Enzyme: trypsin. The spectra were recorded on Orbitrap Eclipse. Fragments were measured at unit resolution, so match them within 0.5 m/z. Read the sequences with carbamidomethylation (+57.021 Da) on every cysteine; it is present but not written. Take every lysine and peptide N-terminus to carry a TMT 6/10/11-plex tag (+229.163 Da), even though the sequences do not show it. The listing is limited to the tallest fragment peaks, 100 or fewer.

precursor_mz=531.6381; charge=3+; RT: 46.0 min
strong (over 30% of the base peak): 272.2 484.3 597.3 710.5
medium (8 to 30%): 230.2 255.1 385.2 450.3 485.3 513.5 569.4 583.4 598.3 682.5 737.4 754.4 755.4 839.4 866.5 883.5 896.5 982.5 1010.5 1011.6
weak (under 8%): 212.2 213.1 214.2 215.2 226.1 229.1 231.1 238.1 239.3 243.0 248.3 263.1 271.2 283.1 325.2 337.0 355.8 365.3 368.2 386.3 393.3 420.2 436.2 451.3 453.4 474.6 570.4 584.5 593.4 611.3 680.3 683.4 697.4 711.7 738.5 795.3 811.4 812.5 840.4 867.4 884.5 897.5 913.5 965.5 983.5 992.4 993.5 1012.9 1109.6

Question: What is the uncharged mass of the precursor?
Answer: Take the m/z, subtract 1.00728, multiply what remains by 3, and you get 1591.892 Da.

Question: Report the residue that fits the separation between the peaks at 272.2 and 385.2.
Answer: The two peaks differ by 113.0; this matches leucine or isoleucine (L/I), residue mass 113.1.

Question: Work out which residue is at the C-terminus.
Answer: Arginine, R.

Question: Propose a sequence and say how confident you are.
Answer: YGFIEGNVVIPR, confident, 99%

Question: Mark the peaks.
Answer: 255.1 is y_2-NH3+, 272.2 is y_2+, 365.3 is a_1+, 368.2 is y_3-NH3+, 385.2 is y_3+, 386.3 is y_3+ M+1, 393.3 is b_1+, 450.3 is b_2+, 451.3 is b_2+ M+1, 484.3 is y_4+, 485.3 is y_4+ M+1, 569.4 is a_3+, 583.4 is y_5+, 584.5 is y_5+ M+1, 597.3 is b_3+, 598.3 is b_3+ M+1, 682.5 is a_4+, 697.4 is y_6+, 737.4 is y_7-NH3+, 738.5 is y_7-NH3+ M+1, 754.4 is y_7+, 755.4 is y_7+ M+1, 811.4 is a_5+, 839.4 is b_5+, 840.4 is b_5+ M+1, 866.5 is y_8-NH3+, 867.4 is y_8-NH3+ M+1, 883.5 is y_8+, 884.5 is y_8+ M+1, 896.5 is b_6+, 897.5 is b_6+ M+1, 993.5 is b_7-NH3+, 1010.5 is b_7+, 1011.6 is b_7+ M+1, 1109.6 is b_8+

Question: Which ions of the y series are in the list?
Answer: y2, y3, y4, y5, y6, y7 and y8.

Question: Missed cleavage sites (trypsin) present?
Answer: Missed cleavages: none.

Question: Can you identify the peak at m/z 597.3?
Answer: Ion b_3+ is the peak at m/z 597.3: the first 3 residues (YGF), charge 1+.